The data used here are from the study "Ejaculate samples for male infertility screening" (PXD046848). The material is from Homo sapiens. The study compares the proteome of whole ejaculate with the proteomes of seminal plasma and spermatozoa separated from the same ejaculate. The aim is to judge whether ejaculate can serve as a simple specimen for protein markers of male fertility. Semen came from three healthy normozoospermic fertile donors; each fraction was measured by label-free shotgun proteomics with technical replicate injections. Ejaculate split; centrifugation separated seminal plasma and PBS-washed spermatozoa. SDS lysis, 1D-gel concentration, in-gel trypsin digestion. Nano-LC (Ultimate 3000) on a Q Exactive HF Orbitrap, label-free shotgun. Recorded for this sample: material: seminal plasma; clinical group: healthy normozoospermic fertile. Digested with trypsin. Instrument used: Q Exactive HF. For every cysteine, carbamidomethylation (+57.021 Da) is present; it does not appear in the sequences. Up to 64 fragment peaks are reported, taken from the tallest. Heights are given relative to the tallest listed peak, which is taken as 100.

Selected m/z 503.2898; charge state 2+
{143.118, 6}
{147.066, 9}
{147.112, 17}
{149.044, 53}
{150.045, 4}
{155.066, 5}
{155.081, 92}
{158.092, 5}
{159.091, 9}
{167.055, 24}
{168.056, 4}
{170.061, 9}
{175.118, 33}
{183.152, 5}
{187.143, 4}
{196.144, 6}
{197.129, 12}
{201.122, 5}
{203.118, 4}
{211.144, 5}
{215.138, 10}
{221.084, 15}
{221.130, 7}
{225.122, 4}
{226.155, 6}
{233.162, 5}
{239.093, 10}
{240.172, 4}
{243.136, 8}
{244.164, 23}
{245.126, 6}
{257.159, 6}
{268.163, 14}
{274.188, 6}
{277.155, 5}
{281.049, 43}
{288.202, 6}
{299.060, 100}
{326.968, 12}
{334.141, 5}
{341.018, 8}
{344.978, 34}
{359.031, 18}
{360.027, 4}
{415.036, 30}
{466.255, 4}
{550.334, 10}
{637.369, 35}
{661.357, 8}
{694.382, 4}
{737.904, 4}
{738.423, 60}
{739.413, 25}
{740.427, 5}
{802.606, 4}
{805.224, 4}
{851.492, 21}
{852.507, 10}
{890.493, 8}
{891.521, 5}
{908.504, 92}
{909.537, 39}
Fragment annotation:
| m/z | ion |
|---|---|
| 175.118 | y(1) |
| 274.188 | y(2) |
| 550.334 | y(4) |
| 637.369 | y(5) |
| 738.423 | y(6) |
| 851.492 | y(7) |
| 908.504 | y(8) |
| 155.081 | b(2) |
| 268.163 | b(3) |
| 158.092 | y(1)-NH3 |
| 257.159 | y(2)-NH3 |
| 890.493 | y(8)-H2O |
| 240.172 | a(3) |
Interpretation: PGLTSYLVR
Confidence: almost certain, 99%
Close rivals: n/a
Mods: none
Chemical formula: C46H76N12O13
Calculated mass: 1004.5655 Da
Backbone bonds with an ion: 7 of 8
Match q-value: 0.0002
Protein match: Neutrophil gelatinase-associated lipocalin (LCN2, P80188)
Protein's organism: Homo sapiens
Observed mass: 1004.565 Da